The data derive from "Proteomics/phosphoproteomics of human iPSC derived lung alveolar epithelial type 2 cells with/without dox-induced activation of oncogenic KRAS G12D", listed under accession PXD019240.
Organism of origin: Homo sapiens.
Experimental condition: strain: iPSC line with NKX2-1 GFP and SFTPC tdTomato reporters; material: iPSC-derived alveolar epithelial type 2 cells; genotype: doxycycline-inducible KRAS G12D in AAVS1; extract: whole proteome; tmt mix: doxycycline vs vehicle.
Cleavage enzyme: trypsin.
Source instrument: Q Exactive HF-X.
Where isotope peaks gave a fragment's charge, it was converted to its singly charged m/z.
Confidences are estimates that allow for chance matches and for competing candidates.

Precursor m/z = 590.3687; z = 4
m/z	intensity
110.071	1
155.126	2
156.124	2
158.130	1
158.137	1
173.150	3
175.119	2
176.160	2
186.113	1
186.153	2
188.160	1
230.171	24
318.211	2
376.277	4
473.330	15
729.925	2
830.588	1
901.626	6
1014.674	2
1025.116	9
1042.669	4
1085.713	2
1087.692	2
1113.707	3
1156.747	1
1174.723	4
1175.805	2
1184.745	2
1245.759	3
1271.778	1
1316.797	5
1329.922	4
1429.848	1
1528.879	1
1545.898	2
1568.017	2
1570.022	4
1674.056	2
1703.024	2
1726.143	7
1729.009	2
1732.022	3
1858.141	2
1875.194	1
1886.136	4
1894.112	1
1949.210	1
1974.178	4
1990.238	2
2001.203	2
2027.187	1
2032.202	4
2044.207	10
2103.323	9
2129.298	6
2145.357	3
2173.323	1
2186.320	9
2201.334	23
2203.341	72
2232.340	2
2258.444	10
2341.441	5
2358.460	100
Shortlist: {"(tmt)-LNK(succ)K(tmt)AASGEAK(tmt)PK(tmt)": "uncertain"}
Precursor neutral mass: 2357.446 Da
Fragment annotation:
- 376.277: y1
- 473.330: y2
- 830.588: y3
- 901.626: y4
- 1087.692: y6
- 1174.723: y7
- 1245.759: y8
- 1316.797: y9
- 1674.056: y10
- 1042.669: b4
- 1113.707: b5
- 1184.745: b6
- 1271.778: b7
- 1528.879: b10
- 1886.136: b11
- 1014.674: a4
- 1085.713: a5
- 1156.747: a6
- 1858.141: a11
- 2358.460: precursor
- 230.171: intact tag